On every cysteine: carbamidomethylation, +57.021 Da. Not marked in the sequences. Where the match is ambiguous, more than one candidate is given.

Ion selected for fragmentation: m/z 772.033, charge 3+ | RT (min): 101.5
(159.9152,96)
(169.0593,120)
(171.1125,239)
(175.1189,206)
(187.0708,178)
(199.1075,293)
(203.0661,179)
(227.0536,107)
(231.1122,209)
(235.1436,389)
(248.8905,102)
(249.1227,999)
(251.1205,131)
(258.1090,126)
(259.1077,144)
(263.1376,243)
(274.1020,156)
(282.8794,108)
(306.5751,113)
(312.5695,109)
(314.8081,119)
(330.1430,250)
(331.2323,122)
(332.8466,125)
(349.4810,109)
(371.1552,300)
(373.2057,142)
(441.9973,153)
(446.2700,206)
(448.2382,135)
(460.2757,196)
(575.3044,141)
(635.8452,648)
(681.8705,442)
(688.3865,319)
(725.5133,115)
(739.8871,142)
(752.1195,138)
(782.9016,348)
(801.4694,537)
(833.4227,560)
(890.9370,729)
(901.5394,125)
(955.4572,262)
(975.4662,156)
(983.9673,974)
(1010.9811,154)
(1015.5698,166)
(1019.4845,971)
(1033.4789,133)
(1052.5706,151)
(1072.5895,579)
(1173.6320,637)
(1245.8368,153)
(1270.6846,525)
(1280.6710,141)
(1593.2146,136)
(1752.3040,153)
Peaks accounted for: y1+ +R (175.1189), y4+ +ASL (446.2700), y11++ (681.8705), y13++ +SD (782.9016), y14++ +T (833.4227), y15++ +D (890.9370), y16++ +E (955.4572), y17++ +G (983.9673), y18++ +A (1019.4845), y18-NH3++ (1010.9811), b2-H2O+ (259.1077), b3-H2O+ (330.1430), a2+ (249.1227), GE-H2O internal (169.0593), GE internal (187.0708), SD internal (203.0661), AGE internal (258.1090)
Best hit: EFAGEDTSDLFLEEREASLR
Est. probability: 99%
Not ruled out: n/a
Mods: none
Monoisotopic mass: 2313.0761 Da
Share of listed intensity explained: 44%
Protein: Exportin-1 (XPO1, A0A671VQ77)
Organism: Sparus aurata
Neutral mass: 2313.077 Da
Order taken from the database: E1-F2, S8-D9, L10-E16, A17-L19

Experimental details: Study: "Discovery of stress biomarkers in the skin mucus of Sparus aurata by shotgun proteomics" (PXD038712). The origin of the sample is Sparus aurata. Proteins were digested with trypsin. MS used: Q Exactive.